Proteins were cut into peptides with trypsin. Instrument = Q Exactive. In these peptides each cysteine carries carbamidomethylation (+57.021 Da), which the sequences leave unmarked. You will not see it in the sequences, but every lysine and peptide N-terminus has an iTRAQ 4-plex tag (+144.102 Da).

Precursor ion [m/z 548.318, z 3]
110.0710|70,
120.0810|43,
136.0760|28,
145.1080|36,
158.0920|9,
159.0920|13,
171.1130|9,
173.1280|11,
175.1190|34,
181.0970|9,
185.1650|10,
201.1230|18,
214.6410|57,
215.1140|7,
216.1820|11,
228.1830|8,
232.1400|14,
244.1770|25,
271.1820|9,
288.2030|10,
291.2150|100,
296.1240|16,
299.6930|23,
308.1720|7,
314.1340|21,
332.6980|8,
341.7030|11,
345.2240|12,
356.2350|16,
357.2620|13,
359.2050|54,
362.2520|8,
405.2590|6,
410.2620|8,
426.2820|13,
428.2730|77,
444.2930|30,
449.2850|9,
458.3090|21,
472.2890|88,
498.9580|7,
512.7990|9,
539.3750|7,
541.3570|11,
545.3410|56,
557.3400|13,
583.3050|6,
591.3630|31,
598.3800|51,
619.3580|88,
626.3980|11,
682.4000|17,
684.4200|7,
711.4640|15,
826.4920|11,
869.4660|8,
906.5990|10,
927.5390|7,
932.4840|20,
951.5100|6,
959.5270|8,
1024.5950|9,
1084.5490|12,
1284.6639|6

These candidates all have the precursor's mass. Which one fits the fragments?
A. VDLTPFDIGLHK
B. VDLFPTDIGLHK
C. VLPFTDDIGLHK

Chosen: B (VDLFPTDIGLHK).

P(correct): 99%
Matched peaks:
110.0710: immonium H
120.0810: immonium F
145.1080: whole tag
171.1130: internal IG
214.6410: y2(2+)
216.1820: a1
244.1770: b1
271.1820: y3(2+)
291.2150: y1
296.1240: internal PTD-H2O
299.6930: y4(2+)
308.1720: internal GLH
314.1340: internal PTD
356.2350: y5(2+)
359.2050: b2
410.2620: y2-H2O
428.2730: y2
444.2930: a3
472.2890: b3
512.7990: y8(2+)
541.3570: y3
591.3630: a4
598.3800: y4
619.3580: b4
711.4640: y5
826.4920: y6
927.5390: y7
932.4840: b7
1024.5950: y8